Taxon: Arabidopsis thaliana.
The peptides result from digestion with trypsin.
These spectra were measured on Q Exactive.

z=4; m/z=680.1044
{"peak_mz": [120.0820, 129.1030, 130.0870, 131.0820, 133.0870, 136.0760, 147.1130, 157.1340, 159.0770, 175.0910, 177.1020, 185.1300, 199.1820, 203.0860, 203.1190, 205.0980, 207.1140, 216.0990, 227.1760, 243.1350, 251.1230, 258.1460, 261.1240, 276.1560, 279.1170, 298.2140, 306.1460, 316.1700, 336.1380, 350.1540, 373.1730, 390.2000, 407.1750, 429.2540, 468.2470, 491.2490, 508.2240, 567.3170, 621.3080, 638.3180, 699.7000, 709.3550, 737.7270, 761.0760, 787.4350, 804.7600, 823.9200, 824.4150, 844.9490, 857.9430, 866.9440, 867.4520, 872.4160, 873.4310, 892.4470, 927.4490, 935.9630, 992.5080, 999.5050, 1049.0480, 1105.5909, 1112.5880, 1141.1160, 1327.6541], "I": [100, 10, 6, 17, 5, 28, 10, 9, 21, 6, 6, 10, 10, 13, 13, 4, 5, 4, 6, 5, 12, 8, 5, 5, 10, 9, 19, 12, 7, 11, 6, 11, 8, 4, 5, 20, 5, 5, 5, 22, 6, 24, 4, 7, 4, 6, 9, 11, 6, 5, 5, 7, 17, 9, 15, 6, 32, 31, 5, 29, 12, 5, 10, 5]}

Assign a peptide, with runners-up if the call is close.
TGFMAILLSHYRPSGTIYAFTNEK
Match confidence: 99%

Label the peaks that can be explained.
F immonium (120.0820) | y16++ (935.9630) | y17++ (992.5080) | y18++ (1049.0480) | Y immonium (136.0760) | y6 (709.3550) | y5 (638.3180) | b2 (159.0770) | y4 (491.2490) | b3 (306.1460) | y7 (872.4160) | a2 (131.0820) | y15++ (892.4470) | int(MA) (203.0860) | int(MAI) (316.1700) | int(FM-CO) (251.1230) | y19++ (1105.5909) | y3 (390.2000) | int(FMA) (350.1540) | y14++ M+1 (824.4150) | y20++ (1141.1160) | int(AI) (185.1300) | int(IL-CO) (199.1820) | y1-H2O (129.1030) | int(FM) (279.1170) | y1 (147.1130) | y14++ (823.9200) | int(AI-CO) (157.1340) | int(AIL) (298.2140) | y2-H2O (258.1460) | int(GFMA) (407.1750) | b16++ M+1 (867.4520) | int(GFM) (336.1380) | y20+++ (761.0760) | y1-NH3 (130.0870) | y16-NH3++ (927.4490) | int(GF-CO) (177.1020) | y21+++ (804.7600) | int(IL) (227.1760) | y18+++ (699.7000) | y3-NH3 (373.1730) | int(MA-CO) (175.0910) | b6 (621.3080) | y12 (1327.6541) | y2 (276.1560) | b16-H2O++ (857.9430) | b16++ (866.9440) | b5 (508.2240) | int(MAIL) (429.2540) | int(GF) (205.0980) | int(TN) (216.0990)

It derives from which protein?
Plastidial pyruvate kinase 2 (PKP2, Q9FLW9), residues 486 to 509; the same sequence is also encoded elsewhere (other genes: 1).

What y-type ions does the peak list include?
y1, y2, y3, y4, y5, y6, y7, y12, y14, y15, y16, y17, y18, y19, y20 and y21.

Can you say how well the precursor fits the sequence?
By calculation the m/z is 680.0994, which means an error of +7.4 ppm.